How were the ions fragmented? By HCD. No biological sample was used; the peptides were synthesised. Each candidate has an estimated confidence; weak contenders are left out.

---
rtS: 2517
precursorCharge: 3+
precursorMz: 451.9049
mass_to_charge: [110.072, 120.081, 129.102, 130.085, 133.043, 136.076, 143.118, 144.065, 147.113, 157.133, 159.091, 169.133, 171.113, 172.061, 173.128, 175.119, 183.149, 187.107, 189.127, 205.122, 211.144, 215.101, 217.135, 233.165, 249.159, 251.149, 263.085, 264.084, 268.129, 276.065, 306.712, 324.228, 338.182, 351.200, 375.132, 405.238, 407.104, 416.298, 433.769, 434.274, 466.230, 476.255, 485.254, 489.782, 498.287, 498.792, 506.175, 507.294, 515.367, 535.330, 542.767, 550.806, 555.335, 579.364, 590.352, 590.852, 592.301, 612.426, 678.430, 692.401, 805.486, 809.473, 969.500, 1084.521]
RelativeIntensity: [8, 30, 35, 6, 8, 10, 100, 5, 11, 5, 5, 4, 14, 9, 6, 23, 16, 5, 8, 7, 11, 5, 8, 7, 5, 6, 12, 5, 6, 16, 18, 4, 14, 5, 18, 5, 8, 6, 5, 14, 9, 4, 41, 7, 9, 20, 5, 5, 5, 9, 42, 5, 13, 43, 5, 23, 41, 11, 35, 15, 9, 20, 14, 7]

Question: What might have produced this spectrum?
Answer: GIVDC(+57.02)MVKIYR - confident

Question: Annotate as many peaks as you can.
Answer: imm. C(cam) 133.043, imm. Y 136.076, a2 143.118, b2 171.113, y1 175.119, internal VD-CO 187.107, internal VD 215.101, internal DC(+57.02) 276.065, y2 338.182, internal VDC(+57.02) 375.132, y6²⁺ 405.238, internal DC(+57.02)M 407.104, y7²⁺ 485.254, internal VDC(+57.02)M 506.175, y8²⁺ 542.767, y4 579.364, y9²⁺ 592.301, y5 678.430, y6 809.473, y7 969.500, y8 1084.521